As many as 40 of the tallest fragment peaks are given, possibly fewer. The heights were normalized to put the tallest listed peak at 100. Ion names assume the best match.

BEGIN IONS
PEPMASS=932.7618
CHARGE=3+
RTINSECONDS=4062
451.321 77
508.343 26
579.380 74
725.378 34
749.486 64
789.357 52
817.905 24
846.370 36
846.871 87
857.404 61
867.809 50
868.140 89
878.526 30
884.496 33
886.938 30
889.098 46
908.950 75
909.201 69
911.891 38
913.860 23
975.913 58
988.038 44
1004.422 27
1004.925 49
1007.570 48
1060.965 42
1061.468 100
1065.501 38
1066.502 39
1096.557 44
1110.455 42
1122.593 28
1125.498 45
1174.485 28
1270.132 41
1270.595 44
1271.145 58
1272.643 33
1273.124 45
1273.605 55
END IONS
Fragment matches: 451.321 -> y1 | 579.380 -> y2 | 749.486 -> y4 | 857.404 -> b4 | 1007.570 -> y6 | 1066.502 -> b6+i | 1065.501 -> b6 | 846.370 -> b13-H3PO4^2 | 878.526 -> y5 | 1122.593 -> y7
Suggested sequence: (tmtpro)-MYEEAHGGVS(ph)NDDEEGIQK(tmtpro)
How sure: 0.90
Modified residues: a TMTpro tag on the N-terminus, phosphorylation on S10 and a TMTpro tag on K19; Formula: C102[13C]14H181N26[15N]4O45PS; Calculated monoisotopic mass: 2795.2607 Da; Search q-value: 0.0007; Protein's organism: Plasmodium falciparum

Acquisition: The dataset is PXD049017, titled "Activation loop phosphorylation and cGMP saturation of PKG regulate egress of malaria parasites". Sample: Plasmodium falciparum 3D7. The sample: strain: 3D7; material: schizonts; treatment: compound 2 for 2 h then washout for 15 min; extract: phosphopeptides (SMOAC TiO2 and Fe-NTA), high pH reversed-phase fraction; tmt mix: PKG-GFP control, pkg T695A and pkg T695E lines (rapamycin treated), 3 biological x 2 technical replicates; fraction: 4. Cleavage enzyme: trypsin. Peptides were fragmented with CID and the spectra were recorded on Orbitrap Eclipse.